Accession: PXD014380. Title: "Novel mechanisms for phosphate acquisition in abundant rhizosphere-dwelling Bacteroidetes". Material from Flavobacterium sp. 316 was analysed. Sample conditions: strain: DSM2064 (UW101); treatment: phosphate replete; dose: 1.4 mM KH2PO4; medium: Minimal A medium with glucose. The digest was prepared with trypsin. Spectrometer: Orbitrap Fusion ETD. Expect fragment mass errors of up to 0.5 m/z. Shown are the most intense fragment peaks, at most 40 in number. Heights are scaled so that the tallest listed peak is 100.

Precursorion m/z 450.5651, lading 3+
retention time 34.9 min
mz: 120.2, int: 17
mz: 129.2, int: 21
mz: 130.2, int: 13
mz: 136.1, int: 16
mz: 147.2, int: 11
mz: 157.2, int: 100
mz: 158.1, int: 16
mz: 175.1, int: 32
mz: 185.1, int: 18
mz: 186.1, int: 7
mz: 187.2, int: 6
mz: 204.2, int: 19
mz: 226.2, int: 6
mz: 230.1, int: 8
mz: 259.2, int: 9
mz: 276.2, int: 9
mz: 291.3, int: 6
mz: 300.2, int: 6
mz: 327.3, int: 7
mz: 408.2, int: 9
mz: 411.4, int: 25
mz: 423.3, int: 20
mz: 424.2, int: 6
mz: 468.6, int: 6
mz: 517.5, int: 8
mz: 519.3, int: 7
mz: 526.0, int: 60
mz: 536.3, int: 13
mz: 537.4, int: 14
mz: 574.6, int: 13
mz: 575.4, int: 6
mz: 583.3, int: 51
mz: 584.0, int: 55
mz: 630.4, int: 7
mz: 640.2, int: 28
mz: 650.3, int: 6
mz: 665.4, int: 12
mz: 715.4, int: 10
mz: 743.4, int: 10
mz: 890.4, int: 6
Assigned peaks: 175.1 is y1 | 276.2 is y2 | 423.3 is y3 | 536.3 is y4 | 665.4 is y5 | 411.4 is y6++ | 468.6 is y7++ | 526.0 is y8++ | 583.3 is y9++ | 640.2 is y10++ | 185.1 is b2 | 300.2 is b3 | 259.2 is y2-NH3 | 519.3 is y4-NH3 | 157.2 is a2 or y1-H2O | 120.2 is imm F | 424.2 is y3 isotope
Possible sequences:
* ALDNDREIFTR: high, 99%
Modified residues: none | Calculated mass: 1348.6735 Da | Explained intensity: 60% | Bonds covered: 10 of 10 | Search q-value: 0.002 | Residues whose order the peaks leave open: none